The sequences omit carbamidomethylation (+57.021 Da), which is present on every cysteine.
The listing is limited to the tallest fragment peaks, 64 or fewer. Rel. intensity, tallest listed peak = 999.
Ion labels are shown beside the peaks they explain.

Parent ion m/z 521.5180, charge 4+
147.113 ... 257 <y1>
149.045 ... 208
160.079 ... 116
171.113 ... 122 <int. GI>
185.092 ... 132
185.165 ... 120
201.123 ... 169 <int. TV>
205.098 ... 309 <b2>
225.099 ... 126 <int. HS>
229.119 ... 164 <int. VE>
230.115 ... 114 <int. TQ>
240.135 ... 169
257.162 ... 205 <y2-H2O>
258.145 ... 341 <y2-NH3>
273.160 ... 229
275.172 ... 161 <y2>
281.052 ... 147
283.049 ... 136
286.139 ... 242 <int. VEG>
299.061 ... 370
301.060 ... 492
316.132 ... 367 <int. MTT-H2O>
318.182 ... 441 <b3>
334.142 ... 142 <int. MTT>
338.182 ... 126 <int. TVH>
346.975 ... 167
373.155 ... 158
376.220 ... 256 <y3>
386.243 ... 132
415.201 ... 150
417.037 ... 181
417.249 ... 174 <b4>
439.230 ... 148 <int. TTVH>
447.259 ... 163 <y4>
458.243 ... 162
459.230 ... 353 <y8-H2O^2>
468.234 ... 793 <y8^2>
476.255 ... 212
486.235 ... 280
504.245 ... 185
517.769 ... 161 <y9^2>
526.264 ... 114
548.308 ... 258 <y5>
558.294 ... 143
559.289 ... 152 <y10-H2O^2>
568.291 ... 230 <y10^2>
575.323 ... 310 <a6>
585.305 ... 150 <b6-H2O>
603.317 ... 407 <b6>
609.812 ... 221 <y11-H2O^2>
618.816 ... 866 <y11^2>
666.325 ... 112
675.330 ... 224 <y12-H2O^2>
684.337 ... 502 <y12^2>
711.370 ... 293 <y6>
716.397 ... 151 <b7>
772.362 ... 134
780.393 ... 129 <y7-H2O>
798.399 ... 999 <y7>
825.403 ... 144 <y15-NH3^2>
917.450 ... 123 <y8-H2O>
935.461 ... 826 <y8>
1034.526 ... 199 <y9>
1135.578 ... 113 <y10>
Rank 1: FGIVEGLMTTVHSYTATQK
Match confidence: 99%
Other possibilities: none
Mods: none
Chemical formula: C93H147N23O29S
Precursor error: -1.3 ppm
Share of listed intensity explained: 73%
Source protein: Glyceraldehyde-3-phosphate dehydrogenase (FUG_LOCUS356247, A0A2H3FL45)
Residues: 168-186
Organism: Gibberella zeae
Residues whose order the peaks leave open: F1-G2, E5-G6

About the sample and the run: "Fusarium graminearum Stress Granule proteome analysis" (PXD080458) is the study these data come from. The sample is from Fusarium graminearum. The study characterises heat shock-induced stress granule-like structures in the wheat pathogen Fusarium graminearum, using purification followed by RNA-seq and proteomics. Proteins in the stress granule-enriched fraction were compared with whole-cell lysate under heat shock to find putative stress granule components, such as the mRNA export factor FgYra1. Conditions of this sample: extract: stress granule-enriched fraction. Peptides were produced with trypsin as the protease. Measurements were performed with Q Exactive as the instrument.